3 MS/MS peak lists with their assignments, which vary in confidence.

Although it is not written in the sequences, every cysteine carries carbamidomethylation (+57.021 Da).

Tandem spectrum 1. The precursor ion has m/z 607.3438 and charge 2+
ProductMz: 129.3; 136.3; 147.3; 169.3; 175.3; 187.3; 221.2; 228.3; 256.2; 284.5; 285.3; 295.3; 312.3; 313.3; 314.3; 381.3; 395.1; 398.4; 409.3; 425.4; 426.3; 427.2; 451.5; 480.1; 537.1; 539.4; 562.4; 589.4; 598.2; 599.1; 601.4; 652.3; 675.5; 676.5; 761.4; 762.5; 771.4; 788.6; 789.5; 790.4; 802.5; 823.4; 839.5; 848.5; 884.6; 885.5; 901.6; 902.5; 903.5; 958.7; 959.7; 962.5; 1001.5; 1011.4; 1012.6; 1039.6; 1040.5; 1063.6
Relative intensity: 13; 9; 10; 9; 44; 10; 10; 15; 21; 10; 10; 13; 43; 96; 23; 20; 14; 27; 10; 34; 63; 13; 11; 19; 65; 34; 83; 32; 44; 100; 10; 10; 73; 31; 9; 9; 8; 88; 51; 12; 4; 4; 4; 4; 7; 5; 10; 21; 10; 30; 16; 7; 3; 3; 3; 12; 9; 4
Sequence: (+26.02)-DNGLLLHIHR (confidence 90%)
Precursor neutral mass: 1212.673 Da
Annotated peaks:
| m/z | ion |
|---|---|
| 313.3 | b3 |
| 788.6 | y6 |
| 562.4 | y4 |
| 675.5 | y5 |
| 537.1 | y9(2+) |
| 426.3 | b4 |
| 598.2 | precursor-18(2+) |
| 175.3 | y1 |
| 312.3 | y2 |
| 539.4 | b5 |
| 425.4 | y3 |
| 676.5 | y5+i |
| 958.7 | y8 |
| 256.2 | b2 |
| 902.5 | b8 |
| 480.1 | y8(2+) |
| 959.7 | y8+i |
| 228.3 | a2 |
| 395.1 | y6(2+) |
| 427.2 | b4+i |
| 295.3 | y2-17 or b3-18 |
| 1039.6 | b9 |
| 451.5 | y7(2+) |
| 285.3 | a3 |
| 409.3 | b4-17 |
| 901.6 | y7 |
| 903.5 | b8+i |
| 652.3 | b6 |
| 1040.5 | b9+i |

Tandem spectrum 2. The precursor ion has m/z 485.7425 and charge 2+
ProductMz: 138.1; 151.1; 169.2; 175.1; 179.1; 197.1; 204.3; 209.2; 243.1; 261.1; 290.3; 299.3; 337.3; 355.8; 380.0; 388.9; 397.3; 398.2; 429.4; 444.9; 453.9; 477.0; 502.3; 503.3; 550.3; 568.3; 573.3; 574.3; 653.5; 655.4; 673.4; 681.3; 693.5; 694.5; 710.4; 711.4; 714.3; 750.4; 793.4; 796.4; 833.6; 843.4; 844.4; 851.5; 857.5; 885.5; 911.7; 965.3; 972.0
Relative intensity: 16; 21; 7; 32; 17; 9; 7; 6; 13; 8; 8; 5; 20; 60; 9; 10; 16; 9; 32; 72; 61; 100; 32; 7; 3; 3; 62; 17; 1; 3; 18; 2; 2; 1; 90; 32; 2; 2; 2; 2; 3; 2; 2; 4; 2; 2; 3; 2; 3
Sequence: (+42.01)-AM(+15.99)HAVIDR (confidence 75%)
Precursor neutral mass: 969.470 Da
Annotated peaks:
| m/z | ion |
|---|---|
| 477.0 | precursor-18(2+) |
| 710.4 | y6 |
| 573.3 | y5 |
| 355.8 | y6(2+) |
| 502.3 | y4 |
| 175.1 | y1 |
| 711.4 | y6+i |
| 429.4 | y7(2+) |
| 574.3 | y5+i |
| 243.1 | b2-18 |
| 398.2 | b3 |
| 261.1 | b2 |
| 290.3 | y2 |
| 503.3 | y4+i |
| 550.3 | b5-18 |
| 568.3 | b5 |
| 796.4 | b7 |
| 681.3 | b6 |

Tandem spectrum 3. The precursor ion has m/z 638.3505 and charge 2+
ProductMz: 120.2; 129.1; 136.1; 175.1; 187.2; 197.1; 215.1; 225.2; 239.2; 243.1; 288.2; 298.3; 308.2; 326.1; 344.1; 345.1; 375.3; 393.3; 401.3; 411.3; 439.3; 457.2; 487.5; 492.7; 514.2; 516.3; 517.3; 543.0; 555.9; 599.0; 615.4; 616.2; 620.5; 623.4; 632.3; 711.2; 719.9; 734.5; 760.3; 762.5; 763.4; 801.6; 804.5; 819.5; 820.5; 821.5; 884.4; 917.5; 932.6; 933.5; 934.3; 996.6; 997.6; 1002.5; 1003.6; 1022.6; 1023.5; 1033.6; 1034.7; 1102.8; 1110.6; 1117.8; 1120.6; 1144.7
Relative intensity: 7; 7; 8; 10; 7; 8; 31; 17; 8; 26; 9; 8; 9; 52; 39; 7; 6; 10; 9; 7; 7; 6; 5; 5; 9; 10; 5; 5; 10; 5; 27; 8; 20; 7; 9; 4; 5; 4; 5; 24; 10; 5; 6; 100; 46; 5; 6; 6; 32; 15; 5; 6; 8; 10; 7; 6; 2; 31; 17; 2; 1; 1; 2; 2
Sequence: (+26.02)-ESTLGFVDLLR (confidence 90%)
Precursor neutral mass: 1274.686 Da
Annotated peaks:
| m/z | ion |
|---|---|
| 819.5 | y7 |
| 326.1 | b3-18 |
| 820.5 | y7+i |
| 344.1 | b3 |
| 932.6 | y8 |
| 215.1 | a2 |
| 1033.6 | y9 |
| 615.4 | y5 |
| 243.1 | b2 |
| 762.5 | y6 |
| 1034.7 | y9+i |
| 225.2 | b2-18 |
| 933.5 | y8+i |
| 516.3 | y4 |
| 763.4 | y6+i |
| 175.1 | y1 |
| 308.2 | y5(2+) |
| 288.2 | y2 |
| 514.2 | b5 |
| 401.3 | y3 |
| 616.2 | y5+i |
| 439.3 | b4-18 |
| 120.2 | imm F |
| 457.2 | b4 |
| 801.6 | y7-18 |
| 760.3 | b7 |

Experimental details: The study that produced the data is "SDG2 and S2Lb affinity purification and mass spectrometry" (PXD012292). Sample organism: Arabidopsis thaliana. Affinity purification-mass spectrometry was used to identify proteins interacting with the Arabidopsis histone H3K4 methyltransferase SDG2 and the COMPASS-like subunit S2Lb. Immunoprecipitates from myc-SDG2 and S2Lb-GFP expressing seedlings were compared with wild-type seedling controls across biological replicates. Anti-GFP or anti-MYC trap immunoprecipitation from 10-day-old seedlings in modified RIPA buffer; single SDS-PAGE gel slice, in-gel trypsin/LysC digestion; nanoLC C18 100-min gradient on Orbitrap Fusion, HCD MS/MS in ion trap. Conditions of this sample: material: seedlings; time: 10 days old. The protease here was trypsin. Run on Orbitrap Fusion. Fragment m/z values are accurate only to about 0.5.